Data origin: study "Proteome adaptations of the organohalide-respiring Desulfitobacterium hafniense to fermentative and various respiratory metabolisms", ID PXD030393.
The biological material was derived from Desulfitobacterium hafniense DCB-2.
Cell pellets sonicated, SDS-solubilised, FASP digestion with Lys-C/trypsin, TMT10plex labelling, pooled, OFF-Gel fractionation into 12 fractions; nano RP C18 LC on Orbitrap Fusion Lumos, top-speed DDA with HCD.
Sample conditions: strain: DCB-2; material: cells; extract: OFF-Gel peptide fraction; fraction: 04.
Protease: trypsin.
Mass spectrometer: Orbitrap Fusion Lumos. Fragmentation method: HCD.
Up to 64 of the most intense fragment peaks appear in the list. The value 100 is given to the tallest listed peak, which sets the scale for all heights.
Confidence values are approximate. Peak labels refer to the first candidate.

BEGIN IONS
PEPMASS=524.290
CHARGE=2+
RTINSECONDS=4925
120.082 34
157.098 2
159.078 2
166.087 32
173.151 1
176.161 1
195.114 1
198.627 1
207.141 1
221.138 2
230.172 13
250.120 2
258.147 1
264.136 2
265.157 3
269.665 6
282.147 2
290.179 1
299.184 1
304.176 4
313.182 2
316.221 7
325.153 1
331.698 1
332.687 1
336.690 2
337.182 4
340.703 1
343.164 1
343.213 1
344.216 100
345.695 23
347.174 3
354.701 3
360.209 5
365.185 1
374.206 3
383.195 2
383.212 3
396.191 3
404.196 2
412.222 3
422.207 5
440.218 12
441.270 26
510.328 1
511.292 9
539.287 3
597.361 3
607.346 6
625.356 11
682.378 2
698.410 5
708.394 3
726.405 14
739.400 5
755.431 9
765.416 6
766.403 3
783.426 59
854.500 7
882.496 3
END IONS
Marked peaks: 120.082 imm(F), 157.098 internal GV, 159.078 internal TG, 166.087 y1, 195.114 internal PP, 230.172 whole tag, 258.147 internal TGV, 264.136 internal PPS-18, 265.157 y2, 282.147 internal PPS, 316.221 a1, 343.164 internal PSTG, 344.216 b1, 383.195 internal PPST, 440.218 internal PPSTG, 441.270 b2, 510.328 a3, 539.287 internal PPSTGV, 597.361 a4, 607.346 b4-18, 625.356 b4, 698.410 a5, 708.394 b5-18, 726.405 b5, 755.431 a6, 765.416 b6-18, 766.403 b6-17, 783.426 b6, 854.500 a7, 882.496 b7
First choice: [TMT6plex]-NPPSTGVF, 99%
Modifications: a TMT 6/10/11-plex tag on the N-terminus
Formula: C45[13C]4H75N10[15N]O14
Cleavages seen: 6 of 7
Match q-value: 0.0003
From protein: Putative cell wall binding repeat 2-containing protein (Dhaf_4483, B8FWI6)
Position in protein: 303-310
Organism: Desulfitobacterium hafniense
Measured neutral mass: 1046.565 Da
Specificity: one end was not made by the enzyme